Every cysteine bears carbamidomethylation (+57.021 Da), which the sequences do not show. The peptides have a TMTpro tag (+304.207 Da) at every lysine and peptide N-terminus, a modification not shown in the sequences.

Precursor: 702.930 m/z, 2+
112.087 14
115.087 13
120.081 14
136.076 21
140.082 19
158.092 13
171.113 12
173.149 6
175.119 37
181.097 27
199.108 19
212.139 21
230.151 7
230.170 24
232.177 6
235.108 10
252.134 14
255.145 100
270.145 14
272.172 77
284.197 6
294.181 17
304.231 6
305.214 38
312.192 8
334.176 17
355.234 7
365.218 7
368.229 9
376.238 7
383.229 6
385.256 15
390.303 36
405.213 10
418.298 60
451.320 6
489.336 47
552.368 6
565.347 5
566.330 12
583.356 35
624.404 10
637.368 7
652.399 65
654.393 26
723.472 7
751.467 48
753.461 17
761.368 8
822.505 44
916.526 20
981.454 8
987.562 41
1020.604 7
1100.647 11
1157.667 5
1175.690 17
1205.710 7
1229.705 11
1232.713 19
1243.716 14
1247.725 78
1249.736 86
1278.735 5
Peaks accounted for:
y1+ 175.119
y2+ 272.172
y3+ 385.256
y5+ 583.356
y6+ 654.393
y7+ 753.461
y8+ 916.526
y9+ 987.562
b1+ 418.298
b2+ 489.336
b3+ 652.399
b4+ 751.467
b5+ 822.505
b7+ 1020.604
y1-NH3+ 158.092
y2-NH3+ 255.145
y3-NH3+ 368.229
y5-H2O+ 565.347
y5-NH3+ 566.330
y6-NH3+ 637.368
a1+ 390.303
a3+ 624.404
a4+ 723.472
int. VA 171.113
int. PT-H2O 181.097
int. PT 199.108
int. AY 235.108
int. APT-H2O 252.134
int. APT 270.145
int. PTI-H2O 294.181
int. PTI 312.192
int. AYV 334.176
int. APTI 383.229
int. AYVA 405.213
imm R-NH3 112.087
imm Y 136.076
intact tag 305.214
Interpretation: LAYVAPTIPR
ID confidence: very high, 99%
Competing matches: none close
Modifications: only the fixed ones
Formula: C60[13C]7H110N14[15N]2O16
Calculated monoisotopic mass: 1403.8461 Da
From protein: Protein phosphatase 1 regulatory subunit 12A (PPP1R12A, O14974)
Residues: 494-503
Order not fixed by the main ion series: P6-T7

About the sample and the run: Sample organism: Homo sapiens. Sample details: strain: HepaRG. Cleaved with trypsin.